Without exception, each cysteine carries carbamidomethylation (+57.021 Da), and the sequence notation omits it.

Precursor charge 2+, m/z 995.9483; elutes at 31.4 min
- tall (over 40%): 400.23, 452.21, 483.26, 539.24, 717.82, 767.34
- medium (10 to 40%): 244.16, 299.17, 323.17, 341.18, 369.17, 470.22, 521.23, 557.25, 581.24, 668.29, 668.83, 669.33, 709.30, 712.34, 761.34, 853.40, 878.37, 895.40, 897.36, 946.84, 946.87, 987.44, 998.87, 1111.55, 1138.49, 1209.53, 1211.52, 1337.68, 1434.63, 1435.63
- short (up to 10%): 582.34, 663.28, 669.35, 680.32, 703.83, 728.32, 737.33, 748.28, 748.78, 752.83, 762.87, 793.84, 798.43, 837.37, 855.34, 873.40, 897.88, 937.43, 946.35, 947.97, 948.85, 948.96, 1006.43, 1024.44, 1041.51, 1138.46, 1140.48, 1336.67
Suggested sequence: (pyro)-QGSITSPQANEQSVT(ph)PQR (99%)
Formula: C78H128N25O34P
Calculated mass: 1989.8793 Da
Share of listed intensity explained: 69%
From protein: Serine/arginine repetitive matrix protein 2 (SRRM2, Q9UQ35)
Protein's organism: Homo sapiens
Peak identities: 717.82 -> y12^2, 539.24 -> b6-H2O, 400.23 -> y3, 767.34 -> y6, 452.21 -> b5-H2O, 483.26 -> y4-H3PO4, 470.22 -> b5, 341.18 -> a4, 581.24 -> y4, 761.34 -> y13^2, 709.30 -> y12-NH3^2, 878.37 -> y7-NH3, 557.25 -> b6, 895.40 -> y7, 1435.63 -> y12+i, 1434.63 -> y12, 853.40 -> b9, 1138.49 -> y9, 1209.53 -> y10, 712.34 -> y13-H3PO4^2, 1111.55 -> y10-H3PO4, 668.83 -> y12-H3PO4^2, 987.44 -> prec-NH3^2, 1337.68 -> y12-H3PO4+i, 369.17 -> b4, 1006.43 -> y8-H2O, 663.28 -> y5-NH3, 1024.44 -> y8, 762.87 -> y14-H3PO4^2, 752.83 -> y13-NH3^2, 1336.67 -> y12-H3PO4, 680.32 -> y5, 582.34 -> y5-H3PO4

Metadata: The sample under study is from Homo sapiens. The proteins had been digested by trypsin. Spectrometer: autoflex.